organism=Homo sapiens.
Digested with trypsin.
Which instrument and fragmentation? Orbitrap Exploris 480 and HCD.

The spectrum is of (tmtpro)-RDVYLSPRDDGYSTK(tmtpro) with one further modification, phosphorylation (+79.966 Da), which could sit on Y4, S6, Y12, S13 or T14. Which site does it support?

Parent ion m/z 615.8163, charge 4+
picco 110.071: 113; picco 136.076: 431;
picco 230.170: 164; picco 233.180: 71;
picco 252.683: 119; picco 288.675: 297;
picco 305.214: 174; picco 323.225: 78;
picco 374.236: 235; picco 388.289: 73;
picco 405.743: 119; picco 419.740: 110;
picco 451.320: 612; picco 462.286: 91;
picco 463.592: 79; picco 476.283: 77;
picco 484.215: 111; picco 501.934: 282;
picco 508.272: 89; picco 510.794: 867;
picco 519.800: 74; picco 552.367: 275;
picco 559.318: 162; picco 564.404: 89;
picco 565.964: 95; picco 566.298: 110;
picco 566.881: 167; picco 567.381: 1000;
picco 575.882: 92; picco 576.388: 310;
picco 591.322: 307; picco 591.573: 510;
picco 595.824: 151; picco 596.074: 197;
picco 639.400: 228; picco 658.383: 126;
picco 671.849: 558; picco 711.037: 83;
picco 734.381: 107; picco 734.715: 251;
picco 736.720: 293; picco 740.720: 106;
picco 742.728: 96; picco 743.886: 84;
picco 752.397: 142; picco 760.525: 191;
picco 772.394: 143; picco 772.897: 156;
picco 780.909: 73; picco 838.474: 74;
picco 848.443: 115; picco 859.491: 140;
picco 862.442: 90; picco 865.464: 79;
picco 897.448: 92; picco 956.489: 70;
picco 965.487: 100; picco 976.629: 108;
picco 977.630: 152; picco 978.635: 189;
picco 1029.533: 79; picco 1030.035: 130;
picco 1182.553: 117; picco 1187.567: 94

Modification site S6, peptide (tmtpro)-RDVYLS(ph)PRDDGYSTK(tmtpro). Supporting ion data: b4 2+ at 419.740, b5 2+ at 476.283 and b4 at 838.474. Fit: S6, not Y4. A modification at S6 accounts for y9 2+ at 671.849 and y5 at 859.491, whereas one at Y12 does not. There is a fit between y3 at 639.400, y9 2+ at 671.849 and y5 at 859.491 and S6, and none between y3 at 639.400, y9 2+ at 671.849 and y5 at 859.491 and S13.

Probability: 0.99
Explained peaks: {"136.076": "immonium Y", "288.675": "b2 2+", "305.214": "cleaved tag", "419.740": "b4 2+", "451.320": "y1", "476.283": "b5 2+", "484.215": "int PRDD", "510.794": "b6-H3PO4 2+", "552.367": "y2", "559.318": "b2-NH3", "591.322": "precursor-H3PO4 4+", "591.573": "precursor-H3PO4 4+ isotope", "639.400": "y3", "658.383": "b3-NH3", "671.849": "y9 2+", "752.397": "b10-H3PO4 2+", "780.909": "b11-H3PO4 2+", "838.474": "b4", "859.491": "y5", "862.442": "b12-H3PO4 2+"}